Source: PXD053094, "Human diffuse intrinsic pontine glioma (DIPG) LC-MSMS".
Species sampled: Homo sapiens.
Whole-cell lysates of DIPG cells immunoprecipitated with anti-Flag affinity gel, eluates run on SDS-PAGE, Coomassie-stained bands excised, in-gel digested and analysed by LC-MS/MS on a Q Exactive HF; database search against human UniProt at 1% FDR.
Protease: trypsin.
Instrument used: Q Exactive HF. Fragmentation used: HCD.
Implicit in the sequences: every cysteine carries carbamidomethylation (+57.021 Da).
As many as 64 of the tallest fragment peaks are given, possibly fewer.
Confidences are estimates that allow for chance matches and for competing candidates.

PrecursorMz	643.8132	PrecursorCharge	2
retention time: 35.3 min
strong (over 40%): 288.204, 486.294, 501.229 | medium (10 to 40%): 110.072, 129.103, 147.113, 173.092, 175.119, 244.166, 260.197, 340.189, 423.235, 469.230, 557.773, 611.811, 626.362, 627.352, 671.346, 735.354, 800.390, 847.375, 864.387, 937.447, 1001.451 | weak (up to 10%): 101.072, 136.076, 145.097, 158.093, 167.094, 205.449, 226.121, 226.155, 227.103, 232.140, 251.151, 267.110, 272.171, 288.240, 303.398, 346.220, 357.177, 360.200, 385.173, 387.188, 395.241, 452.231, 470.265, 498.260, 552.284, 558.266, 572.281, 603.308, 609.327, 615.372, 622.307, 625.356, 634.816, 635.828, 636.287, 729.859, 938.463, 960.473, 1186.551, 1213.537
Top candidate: TAIHEVM(ox)EQGR [0.99]
Mods: oxidation on M7; Chemical formula: C52H87N17O19S; Calculated monoisotopic mass: 1285.6085 Da; Cleavages seen: 8 of 10; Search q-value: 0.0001
Ion assignments: y8++ 501.23; H immonium 110.07; p-CH4SO++ 611.81; y1 175.12; y7 864.39; y8-CH4SO++ 469.23; y7-CH4SO 800.39; y8 1001.45; y8-CH4SO 937.45; y7-NH3 847.38; b2 173.09; y6-CH4SO 671.35; y6 735.35; b4 423.24; y9++ 557.77; b5 552.28; p-H2O++ 634.82; a4 395.24; a2 145.10; Q immonium 101.07; y5-CH4SO 572.28; y1-NH3 158.09; y5 636.29; y3 360.20; y2 232.14